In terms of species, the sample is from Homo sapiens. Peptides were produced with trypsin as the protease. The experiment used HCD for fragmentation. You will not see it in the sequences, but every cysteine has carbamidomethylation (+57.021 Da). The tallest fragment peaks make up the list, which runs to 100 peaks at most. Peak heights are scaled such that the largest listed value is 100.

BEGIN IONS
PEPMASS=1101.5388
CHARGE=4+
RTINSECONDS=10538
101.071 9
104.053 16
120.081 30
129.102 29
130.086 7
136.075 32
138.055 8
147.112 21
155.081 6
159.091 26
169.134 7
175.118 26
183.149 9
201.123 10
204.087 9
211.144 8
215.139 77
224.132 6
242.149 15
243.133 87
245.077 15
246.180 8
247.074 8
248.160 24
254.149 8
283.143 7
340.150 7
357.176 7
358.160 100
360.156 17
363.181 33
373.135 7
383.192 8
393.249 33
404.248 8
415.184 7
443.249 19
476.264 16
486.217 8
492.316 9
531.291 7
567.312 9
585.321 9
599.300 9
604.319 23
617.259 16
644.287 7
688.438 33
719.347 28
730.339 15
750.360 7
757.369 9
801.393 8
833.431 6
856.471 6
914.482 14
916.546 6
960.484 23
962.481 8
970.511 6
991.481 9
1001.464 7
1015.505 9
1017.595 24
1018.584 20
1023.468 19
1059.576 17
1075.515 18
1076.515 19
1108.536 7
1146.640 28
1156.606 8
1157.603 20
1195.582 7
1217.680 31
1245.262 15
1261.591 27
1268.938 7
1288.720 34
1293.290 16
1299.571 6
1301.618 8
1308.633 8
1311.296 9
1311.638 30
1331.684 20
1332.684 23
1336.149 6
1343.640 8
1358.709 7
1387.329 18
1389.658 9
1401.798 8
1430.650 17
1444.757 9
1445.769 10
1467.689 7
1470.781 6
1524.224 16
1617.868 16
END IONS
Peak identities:
y1 +R: 175.12
y3 +GM: 363.18
y4 +L: 476.26
y5 +Q: 604.32
y6 +D: 719.35
y8 +QL: 960.48
y9 +D: 1075.52
y10 +W: 1261.59
y11 +Q: 1389.66
y25²⁺: 1467.69
y26²⁺ +L: 1524.22
y32³⁺: 1245.26
y33³⁺ +A: 1268.94
y35³⁺ +GA: 1311.64
b2 +IE: 243.13
b3 +D: 358.16
b6 +LGA: 599.30
y12-H2O²⁺: 750.36
y23-H2O²⁺: 1343.64
b3-H2O: 340.15
a2: 215.14
internal TV: 201.12
internal QL: 242.15
internal ED: 245.08
internal DQL: 357.18
internal EDLG: 415.18
imm Q: 101.07
imm M: 104.05
imm Y: 136.08
imm W: 159.09
y9 isotope: 1076.52
Candidate sequences:
* IEDLGAAMEEALILDN[Deamidated]KYTEHSTVGLAQQWDQLDQLGMR: 50%
* IEDLGAAMEEALILDNKYTEHSTVGLAQ[Deamidated]QWDQLDQLGMR: 25%
* IEDLGAAMEEALILDNKYTEHSTVGLAQQWDQLDQLGMR picked at isotope +1: 15%
* something else: 10%
Source protein: Spectrin alpha chain, non-erythrocytic 1 (SPTAN1, Q13813)
Protein positions: 2265-2303
Species: Homo sapiens